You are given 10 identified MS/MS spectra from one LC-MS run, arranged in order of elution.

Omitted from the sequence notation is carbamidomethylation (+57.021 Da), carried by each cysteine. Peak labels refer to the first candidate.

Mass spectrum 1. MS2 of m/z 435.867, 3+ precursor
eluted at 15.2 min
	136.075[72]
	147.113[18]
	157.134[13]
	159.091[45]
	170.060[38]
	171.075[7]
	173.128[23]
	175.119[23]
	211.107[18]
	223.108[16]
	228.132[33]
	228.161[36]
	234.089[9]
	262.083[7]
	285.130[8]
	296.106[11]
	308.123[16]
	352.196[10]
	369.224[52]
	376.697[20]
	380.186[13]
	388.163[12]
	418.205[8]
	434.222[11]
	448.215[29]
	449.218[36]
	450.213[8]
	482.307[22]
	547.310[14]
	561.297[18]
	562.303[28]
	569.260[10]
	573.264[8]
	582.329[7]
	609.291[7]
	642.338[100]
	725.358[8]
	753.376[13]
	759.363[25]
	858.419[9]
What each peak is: 147.113 = y1 | 159.091 = imm. W | 380.186 = y7(2+) | 434.222 = y4 | 759.363 = y7 | 858.419 = y8
Proposed sequence: WCTVSTHEASK [90%]
Order not shown by the fragments: W1-T3, S5-H7, E8-S10

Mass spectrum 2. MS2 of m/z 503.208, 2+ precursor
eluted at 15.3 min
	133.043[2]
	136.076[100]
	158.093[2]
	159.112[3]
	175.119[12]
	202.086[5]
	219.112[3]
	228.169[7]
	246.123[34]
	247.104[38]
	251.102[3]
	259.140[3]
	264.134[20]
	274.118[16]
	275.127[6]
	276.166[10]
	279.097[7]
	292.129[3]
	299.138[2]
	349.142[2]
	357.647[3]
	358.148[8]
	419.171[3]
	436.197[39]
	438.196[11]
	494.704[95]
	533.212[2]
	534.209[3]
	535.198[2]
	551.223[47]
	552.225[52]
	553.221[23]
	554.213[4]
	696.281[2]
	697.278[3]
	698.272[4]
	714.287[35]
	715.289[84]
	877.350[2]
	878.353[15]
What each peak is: 133.043 = imm. C(cam) | 136.076 = imm. Y | 158.093 = y1-NH3 | 175.119 = y1 | 251.102 = int(YD-CO) | 259.140 = y2-NH3 | 264.134 = a2 | 274.118 = b2-H2O | 276.166 = y2 | 279.097 = int(YD) | 292.129 = b2 | 357.647 = y5(2+) | 419.171 = y3-NH3 | 436.197 = y3 | 533.212 = y4-H2O | 551.223 = y4 | 696.281 = y5-H2O | 714.287 = y5 | 877.350 = y6
Proposed sequence: QYYDCTR [99%]
Order not shown by the fragments: none

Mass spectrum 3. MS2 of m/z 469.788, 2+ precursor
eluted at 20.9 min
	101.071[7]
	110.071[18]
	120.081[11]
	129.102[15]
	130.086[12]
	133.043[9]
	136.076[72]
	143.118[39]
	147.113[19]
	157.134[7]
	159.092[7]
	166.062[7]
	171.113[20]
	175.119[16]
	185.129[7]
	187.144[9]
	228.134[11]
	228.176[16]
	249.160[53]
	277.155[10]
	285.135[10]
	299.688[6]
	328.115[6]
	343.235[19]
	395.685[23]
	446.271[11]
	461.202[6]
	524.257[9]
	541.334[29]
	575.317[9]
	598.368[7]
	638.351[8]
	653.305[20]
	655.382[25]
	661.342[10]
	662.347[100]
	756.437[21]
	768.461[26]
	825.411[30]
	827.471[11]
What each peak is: 129.102 = y1-H2O | 130.086 = y1-NH3 | 143.118 = a2 | 147.113 = y1 | 171.113 = b2 | 343.235 = y3 | 541.334 = y5 | 638.351 = y6-NH3 | 655.382 = y6 | 768.461 = y7
Proposed sequence: AVLNPTPVK [99%]
Order not shown by the fragments: A1-V2, P5-T6, P7-V8
Probable second peptide in the scan: LYSESLAR, charge 2, m/z 469.75; its peaks: 175.119 = y1 | 277.155 = b2 | 446.271 = y4 | 575.317 = y5 | 662.347 = y6 | 825.411 = y7

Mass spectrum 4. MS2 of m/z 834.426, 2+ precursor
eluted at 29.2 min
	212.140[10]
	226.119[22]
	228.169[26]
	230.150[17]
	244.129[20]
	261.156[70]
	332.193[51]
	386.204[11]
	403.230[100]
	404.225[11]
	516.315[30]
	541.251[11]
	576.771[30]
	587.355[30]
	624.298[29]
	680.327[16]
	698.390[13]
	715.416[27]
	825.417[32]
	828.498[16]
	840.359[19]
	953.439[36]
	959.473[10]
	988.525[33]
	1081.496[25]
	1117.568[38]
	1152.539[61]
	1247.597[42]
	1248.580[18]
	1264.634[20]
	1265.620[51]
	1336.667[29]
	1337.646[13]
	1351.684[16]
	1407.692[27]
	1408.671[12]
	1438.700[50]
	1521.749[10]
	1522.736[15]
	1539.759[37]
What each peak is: 212.140 = b2-H2O | 230.150 = b2 | 244.129 = y2-NH3 | 261.156 = y2 | 332.193 = y3 | 386.204 = b4-H2O | 403.230 = y4 | 516.315 = y5 | 541.251 = b9(2+) | 576.771 = b10(2+) | 587.355 = y6 | 680.327 = b6 | 698.390 = y7-NH3 | 715.416 = y7 | 825.417 = p-H2O(2+) | 828.498 = y8 | 840.359 = b7 | 953.439 = b8 | 988.525 = y9 | 1081.496 = b9 | 1117.568 = y10 | 1152.539 = b10 | 1247.597 = b11-H2O | 1248.580 = b11-NH3 | 1264.634 = y11 | 1265.620 = b11 | 1336.667 = b12 | 1407.692 = b13 | 1438.700 = y13 | 1521.749 = b14 | 1522.736 = y14-NH3 | 1539.759 = y14
Proposed sequence: KTSSFECIQAIAANK [99%]
Order not shown by the fragments: none

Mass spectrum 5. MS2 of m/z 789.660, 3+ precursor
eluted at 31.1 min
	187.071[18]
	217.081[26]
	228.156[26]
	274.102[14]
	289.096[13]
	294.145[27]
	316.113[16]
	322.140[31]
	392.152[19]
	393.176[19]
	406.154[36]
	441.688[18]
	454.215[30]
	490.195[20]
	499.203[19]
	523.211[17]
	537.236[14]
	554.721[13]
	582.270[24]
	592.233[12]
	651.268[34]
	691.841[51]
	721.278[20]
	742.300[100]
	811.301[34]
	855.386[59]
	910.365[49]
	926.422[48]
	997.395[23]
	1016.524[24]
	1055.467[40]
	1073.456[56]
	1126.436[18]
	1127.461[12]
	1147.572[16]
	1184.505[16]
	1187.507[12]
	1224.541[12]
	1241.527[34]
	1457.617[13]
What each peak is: 187.071 = int(EG) | 217.081 = int(SE) | 274.102 = int(SEG) | 289.096 = int(QC) | 316.113 = int(EGE) | 406.154 = b7(2+) | 454.215 = y3 | 490.195 = b9-H2O(2+) | 499.203 = b9(2+) | 523.211 = b5 | 554.721 = b10-H2O(2+) | 582.270 = y4 | 592.233 = b11(2+) | 651.268 = b6 | 721.278 = b13(2+) | 742.300 = y5 | 811.301 = b7 | 855.386 = y6 | 910.365 = b8 | 926.422 = y7 | 997.395 = b9 | 1055.467 = y8 | 1126.436 = b10 | 1184.505 = y9 | 1241.527 = y10 | 1457.617 = y12
Proposed sequence: CGPHAQCVSEGEEAICQCFK [99%]
Order not shown by the fragments: C1-A5, C18-K20

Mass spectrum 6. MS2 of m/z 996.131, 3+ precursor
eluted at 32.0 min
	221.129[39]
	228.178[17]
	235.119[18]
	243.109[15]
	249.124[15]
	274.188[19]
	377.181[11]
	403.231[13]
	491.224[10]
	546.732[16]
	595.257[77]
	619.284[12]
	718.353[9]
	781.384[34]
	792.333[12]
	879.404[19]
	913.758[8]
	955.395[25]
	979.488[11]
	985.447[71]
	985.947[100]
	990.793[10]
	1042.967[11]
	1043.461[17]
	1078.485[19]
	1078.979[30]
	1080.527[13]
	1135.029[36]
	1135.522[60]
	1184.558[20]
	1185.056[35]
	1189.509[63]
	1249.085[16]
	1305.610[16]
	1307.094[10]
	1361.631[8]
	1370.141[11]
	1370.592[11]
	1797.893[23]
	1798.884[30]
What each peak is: 221.129 = a2 | 235.119 = int(PH) | 243.109 = int(QN) | 249.124 = b2 | 274.188 = y2 | 377.181 = b3 | 403.231 = y3 | 491.224 = b4 | 546.732 = y8(2+) | 595.257 = y9(2+) | 619.284 = b5 | 718.353 = b6 | 792.333 = y6 | 879.404 = y14(2+) | 955.395 = y7 | 985.447 = y16(2+) | 985.947 = y16(2+)+i | 1042.967 = y17(2+) | 1043.461 = y17(2+)+i | 1078.485 = y18(2+) | 1078.979 = y18(2+)+i | 1135.029 = y19(2+) | 1135.522 = y19(2+)+i | 1184.558 = y20(2+) | 1185.056 = y20(2+)+i | 1189.509 = y9 | 1305.610 = y22(2+) | 1797.893 = b16 | 1798.884 = b16+i
Proposed sequence: TFQNQVLADPDRPLSDPHYCNDEVR [99%]
Order not shown by the fragments: T1-F2, P10-D11, R12-D16, C20-D22, V24-R25

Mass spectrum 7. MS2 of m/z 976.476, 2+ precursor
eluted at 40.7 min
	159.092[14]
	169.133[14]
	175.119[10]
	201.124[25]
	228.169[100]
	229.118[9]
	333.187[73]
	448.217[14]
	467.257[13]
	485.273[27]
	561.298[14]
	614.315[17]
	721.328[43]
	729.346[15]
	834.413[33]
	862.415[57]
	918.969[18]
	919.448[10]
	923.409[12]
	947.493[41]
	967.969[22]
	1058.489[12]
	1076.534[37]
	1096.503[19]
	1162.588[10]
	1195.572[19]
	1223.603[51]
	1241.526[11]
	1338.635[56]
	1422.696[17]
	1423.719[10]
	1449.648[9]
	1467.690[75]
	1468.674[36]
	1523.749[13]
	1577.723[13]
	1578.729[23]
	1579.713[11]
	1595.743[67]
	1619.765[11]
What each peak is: 175.119 = y1 | 201.124 = a2 | 229.118 = b2 | 333.187 = y3 | 448.217 = y4 | 467.257 = b4-H2O | 485.273 = b4 | 561.298 = y5 | 614.315 = b5 | 721.328 = y6 | 729.346 = b6 | 834.413 = y7 | 862.415 = y14(2+) | 918.969 = y15(2+) | 947.493 = y8 | 967.969 = p-NH3(2+) | 1076.534 = y9 | 1223.603 = y10 | 1338.635 = y11 | 1449.648 = y12-H2O | 1467.690 = y12 | 1577.723 = y13-H2O | 1578.729 = y13-NH3 | 1595.743 = y13 | 1619.765 = b13
Proposed sequence: DLKQEDFELLCLDGTR [99%]
Order not shown by the fragments: G14-T15

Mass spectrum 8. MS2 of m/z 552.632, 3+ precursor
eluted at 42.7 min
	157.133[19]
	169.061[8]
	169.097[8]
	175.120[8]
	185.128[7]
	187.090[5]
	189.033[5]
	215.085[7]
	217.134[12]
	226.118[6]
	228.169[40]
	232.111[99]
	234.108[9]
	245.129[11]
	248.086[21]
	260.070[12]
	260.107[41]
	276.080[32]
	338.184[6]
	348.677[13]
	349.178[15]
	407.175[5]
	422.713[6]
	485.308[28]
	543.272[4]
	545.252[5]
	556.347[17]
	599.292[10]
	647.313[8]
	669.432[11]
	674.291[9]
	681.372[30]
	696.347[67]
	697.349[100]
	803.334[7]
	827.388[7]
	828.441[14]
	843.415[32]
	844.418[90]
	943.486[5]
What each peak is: 157.133 = a2 | 185.128 = b2 | 485.308 = y4 | 556.347 = y5 | 669.432 = y6 | 828.441 = p(2+)
Proposed sequence: ALPFWNEEIAPQIK [90%]
Order not shown by the fragments: A1-L2, P3-E8, P11-K14
Probable second peptide in the scan: CVFPFNYR, charge 2, m/z 551.76; its peaks: 175.120 = y1 | 260.107 = b2 | 338.184 = y2 | 407.175 = b3 | 599.292 = y4 | 696.347 = y5 | 843.415 = y6

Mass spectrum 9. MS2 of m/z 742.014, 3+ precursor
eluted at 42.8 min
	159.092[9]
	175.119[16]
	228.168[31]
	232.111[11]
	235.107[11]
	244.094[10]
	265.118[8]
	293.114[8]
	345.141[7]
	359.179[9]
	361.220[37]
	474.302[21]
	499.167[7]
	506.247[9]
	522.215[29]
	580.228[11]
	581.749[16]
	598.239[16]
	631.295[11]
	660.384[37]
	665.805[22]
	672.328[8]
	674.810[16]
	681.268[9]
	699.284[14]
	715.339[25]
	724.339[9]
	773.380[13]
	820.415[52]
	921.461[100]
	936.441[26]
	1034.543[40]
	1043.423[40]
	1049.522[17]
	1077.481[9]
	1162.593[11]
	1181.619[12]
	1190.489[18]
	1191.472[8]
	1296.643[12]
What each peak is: 159.092 = imm. W | 175.119 = y1 | 244.094 = int(QD) | 345.141 = int(TQD) | 361.220 = y3 | 474.302 = y4 | 499.167 = b4 | 522.215 = b9(2+) | 580.228 = b5-H2O | 598.239 = b5 | 660.384 = y5 | 699.284 = b6 | 820.415 = y6 | 921.461 = y7 | 1034.543 = y8 | 1043.423 = b9 | 1181.619 = y9 | 1190.489 = b10 | 1296.643 = y10
Proposed sequence: NCHSVTTQDFLTCWLSVR [99%]
Order not shown by the fragments: N1-S4, T7-Q8, S16-V17

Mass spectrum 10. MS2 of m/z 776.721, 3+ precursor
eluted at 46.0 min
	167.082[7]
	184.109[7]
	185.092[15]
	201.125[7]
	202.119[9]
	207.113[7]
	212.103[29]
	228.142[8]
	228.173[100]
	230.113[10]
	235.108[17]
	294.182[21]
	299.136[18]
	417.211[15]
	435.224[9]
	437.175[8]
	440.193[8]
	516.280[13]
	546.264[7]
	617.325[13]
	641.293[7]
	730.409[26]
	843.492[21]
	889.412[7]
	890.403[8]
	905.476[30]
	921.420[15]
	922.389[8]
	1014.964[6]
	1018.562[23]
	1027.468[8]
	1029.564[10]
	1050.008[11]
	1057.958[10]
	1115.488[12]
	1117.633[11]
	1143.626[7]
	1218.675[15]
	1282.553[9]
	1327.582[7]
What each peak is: 202.119 = a2 | 212.103 = b2-H2O | 230.113 = b2 | 437.175 = int(PSDH) | 617.325 = y5 | 641.293 = b11-H2O(2+) | 730.409 = y6 | 843.492 = y7 | 1029.564 = y8 | 1282.553 = b11-NH3
Proposed sequence: QTPSDHICVFNWLLNDLQK [90%]
Order not shown by the fragments: Q1-T2, P3-N11, N15-K19

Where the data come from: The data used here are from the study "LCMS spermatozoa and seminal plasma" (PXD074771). The origin of the sample is Equus caballus. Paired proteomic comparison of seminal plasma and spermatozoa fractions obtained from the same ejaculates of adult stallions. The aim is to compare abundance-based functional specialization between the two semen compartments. Ejaculates separated into seminal plasma and sperm pellet; proteins digested and analysed by Vanquish nanoLC with Orbitrap Exploris 240 in DDA mode; Sequest HT search against horse UniProt proteome, 1% FDR. Recorded for this sample: material: seminal plasma. For digestion, trypsin was used. Fragmentation type: HCD.